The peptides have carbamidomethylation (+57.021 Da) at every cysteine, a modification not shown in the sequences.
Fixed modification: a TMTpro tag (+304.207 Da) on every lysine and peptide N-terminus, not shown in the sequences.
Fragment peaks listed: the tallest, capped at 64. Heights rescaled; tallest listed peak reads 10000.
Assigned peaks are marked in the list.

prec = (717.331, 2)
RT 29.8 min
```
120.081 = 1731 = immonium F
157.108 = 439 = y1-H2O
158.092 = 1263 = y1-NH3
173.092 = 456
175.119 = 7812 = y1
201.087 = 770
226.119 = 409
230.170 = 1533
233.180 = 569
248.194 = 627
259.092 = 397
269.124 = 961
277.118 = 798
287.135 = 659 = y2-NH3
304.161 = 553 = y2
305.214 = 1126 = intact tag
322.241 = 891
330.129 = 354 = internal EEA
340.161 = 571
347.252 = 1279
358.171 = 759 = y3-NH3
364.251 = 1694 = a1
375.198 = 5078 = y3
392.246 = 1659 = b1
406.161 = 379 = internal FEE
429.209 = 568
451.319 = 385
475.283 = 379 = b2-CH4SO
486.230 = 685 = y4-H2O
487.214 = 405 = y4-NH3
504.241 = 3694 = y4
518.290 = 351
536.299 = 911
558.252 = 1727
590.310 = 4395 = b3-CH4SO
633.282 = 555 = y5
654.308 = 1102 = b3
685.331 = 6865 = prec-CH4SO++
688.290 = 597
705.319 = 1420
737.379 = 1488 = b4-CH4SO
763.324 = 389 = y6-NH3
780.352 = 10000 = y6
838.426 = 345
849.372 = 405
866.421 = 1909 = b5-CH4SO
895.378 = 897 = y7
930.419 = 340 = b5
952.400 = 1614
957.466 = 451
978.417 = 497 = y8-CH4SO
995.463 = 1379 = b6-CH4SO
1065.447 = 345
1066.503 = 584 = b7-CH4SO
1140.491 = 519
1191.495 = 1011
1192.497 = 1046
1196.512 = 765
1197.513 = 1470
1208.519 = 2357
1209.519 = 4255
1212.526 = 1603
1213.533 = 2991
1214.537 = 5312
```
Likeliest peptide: SM[Oxidation]DFEEAER
Match confidence: confident
Could also be: none close
Modifications: oxidation on M2
Elemental formula: C53[13C]7H93N13[15N]2O23S
Calculated monoisotopic mass: 1432.6465 Da
Share of listed intensity explained: 60%
Cleavages seen: 8 of 8
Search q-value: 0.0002
Observed mass: 1432.647 Da

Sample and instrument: The analysed material came from Rattus norvegicus. Recorded for this sample: material: whole brain. Digestion of the proteins employed trypsin. Spectra from Orbitrap Fusion, fragmentation method HCD.